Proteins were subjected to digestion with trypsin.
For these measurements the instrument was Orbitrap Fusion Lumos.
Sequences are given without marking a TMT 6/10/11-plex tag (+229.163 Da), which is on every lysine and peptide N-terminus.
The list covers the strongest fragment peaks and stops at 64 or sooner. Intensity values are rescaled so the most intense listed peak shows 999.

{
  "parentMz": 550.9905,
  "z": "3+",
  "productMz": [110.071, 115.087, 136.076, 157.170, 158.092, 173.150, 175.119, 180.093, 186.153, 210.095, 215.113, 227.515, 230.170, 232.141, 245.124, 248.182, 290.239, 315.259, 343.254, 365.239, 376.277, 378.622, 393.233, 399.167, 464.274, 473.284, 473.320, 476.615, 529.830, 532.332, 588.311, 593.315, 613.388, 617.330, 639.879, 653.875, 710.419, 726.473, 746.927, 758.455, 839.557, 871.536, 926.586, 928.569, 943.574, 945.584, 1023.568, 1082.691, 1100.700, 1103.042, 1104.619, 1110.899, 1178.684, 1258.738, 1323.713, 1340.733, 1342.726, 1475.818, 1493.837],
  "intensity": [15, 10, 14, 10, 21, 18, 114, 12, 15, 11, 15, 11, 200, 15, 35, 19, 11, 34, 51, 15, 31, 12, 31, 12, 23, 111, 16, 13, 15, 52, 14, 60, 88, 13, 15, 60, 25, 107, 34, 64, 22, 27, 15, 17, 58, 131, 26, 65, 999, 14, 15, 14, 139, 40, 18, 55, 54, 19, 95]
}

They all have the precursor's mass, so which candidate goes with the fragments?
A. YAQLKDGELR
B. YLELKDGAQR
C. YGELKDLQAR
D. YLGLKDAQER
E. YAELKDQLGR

It's E: YAELKDQLGR.

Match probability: 0.99
Peak annotations: 136.076 imm(Y), 158.092 y(1)-NH3, 175.119 y(1), 215.113 y(2)-NH3, 230.170 intact tag, 232.141 y(2), 365.239 a(1), 393.233 b(1), 464.274 b(2), 473.284 y(4), 529.830 y(7)^2+, 532.332 b(5)^2+, 588.311 y(5), 593.315 b(3), 653.875 b(7)^2+, 710.419 b(8)^2+, 1178.684 b(6), 1258.738 y(9)